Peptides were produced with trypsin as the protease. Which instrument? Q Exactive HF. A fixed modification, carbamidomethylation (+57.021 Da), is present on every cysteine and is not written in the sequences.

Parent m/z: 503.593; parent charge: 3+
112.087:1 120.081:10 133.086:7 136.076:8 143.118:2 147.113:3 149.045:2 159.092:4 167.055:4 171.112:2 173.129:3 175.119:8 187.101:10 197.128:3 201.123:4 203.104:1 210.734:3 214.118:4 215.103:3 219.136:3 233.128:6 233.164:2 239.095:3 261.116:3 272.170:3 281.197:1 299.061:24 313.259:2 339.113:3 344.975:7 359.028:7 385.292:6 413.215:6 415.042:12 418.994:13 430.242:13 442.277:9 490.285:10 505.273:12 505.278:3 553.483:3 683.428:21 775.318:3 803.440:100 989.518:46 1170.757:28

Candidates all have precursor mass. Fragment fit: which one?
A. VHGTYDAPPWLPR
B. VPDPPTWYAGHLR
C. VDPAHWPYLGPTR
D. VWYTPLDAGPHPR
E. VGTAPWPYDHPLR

VDPAHWPYLGPTR, choice C. Counting the matched b and y ions gives 2 for A, 2 for B, 6 for C, 2 for D and 1 for E.

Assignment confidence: confident, 99%
Annotated peaks: imm(R-NH3) 112.087, imm(Y) 136.076, int. LG-CO 143.118, imm(W) 159.092, int. LG 171.112, y1 175.119, b2 215.103, y5(2+) 272.170, y4-NH3 413.215, y4 430.242, y7 803.440, y8 989.518